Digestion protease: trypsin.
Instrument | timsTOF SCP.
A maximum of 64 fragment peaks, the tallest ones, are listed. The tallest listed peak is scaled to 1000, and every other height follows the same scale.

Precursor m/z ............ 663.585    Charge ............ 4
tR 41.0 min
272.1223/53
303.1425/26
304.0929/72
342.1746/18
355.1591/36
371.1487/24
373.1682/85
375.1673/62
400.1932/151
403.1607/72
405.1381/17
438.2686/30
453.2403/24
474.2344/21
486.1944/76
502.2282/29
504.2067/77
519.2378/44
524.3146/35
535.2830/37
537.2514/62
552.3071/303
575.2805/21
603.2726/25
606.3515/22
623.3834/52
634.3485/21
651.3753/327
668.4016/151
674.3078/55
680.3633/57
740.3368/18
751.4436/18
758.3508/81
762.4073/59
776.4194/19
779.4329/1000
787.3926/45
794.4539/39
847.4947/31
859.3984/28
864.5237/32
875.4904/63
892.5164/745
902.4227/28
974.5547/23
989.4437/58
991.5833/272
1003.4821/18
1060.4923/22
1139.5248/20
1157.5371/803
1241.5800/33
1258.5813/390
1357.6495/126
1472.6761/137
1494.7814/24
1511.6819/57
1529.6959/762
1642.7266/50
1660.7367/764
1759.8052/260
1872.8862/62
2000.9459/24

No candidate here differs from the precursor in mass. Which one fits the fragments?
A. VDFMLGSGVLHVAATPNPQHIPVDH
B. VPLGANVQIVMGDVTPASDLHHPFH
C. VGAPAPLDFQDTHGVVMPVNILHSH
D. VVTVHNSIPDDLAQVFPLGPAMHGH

Answer: B

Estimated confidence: 99%
Annotated peaks: 272.1223 (internal GDV), 303.1425 (y(2)), 304.0929 (internal MGD), 342.1746 (internal NVQ), 373.1682 (internal GDVT), 400.1932 (y(3)), 403.1607 (internal VMGD), 438.2686 (b(5)), 453.2403 (internal PLGAN), 519.2378 (y(4)-H2O), 524.3146 (a(6)), 535.2830 (b(6)-NH3), 537.2514 (y(4)), 552.3071 (b(6)), 623.3834 (a(7)), 634.3485 (b(7)-NH3), 651.3753 (b(7)), 674.3078 (y(5)), 751.4436 (a(8)), 762.4073 (b(8)-NH3), 779.4329 (b(8)), 787.3926 (y(6)), 864.5237 (a(9)), 875.4904 (b(9)-NH3), 892.5164 (b(9)), 902.4227 (y(7)), 974.5547 (b(10)-NH3), 989.4437 (y(8)), 991.5833 (b(10)), 1060.4923 (y(9)), 1139.5248 (y(10)-H2O), 1157.5371 (y(10)), 1258.5813 (y(11)), 1357.6495 (y(12)), 1472.6761 (y(13)), 1494.7814 (b(15)), 1511.6819 (y(14)-H2O), 1529.6959 (y(14)), 1642.7266 (y(15)-H2O), 1660.7367 (y(15)), 1759.8052 (y(16)), 1872.8862 (y(17)), 2000.9459 (y(18))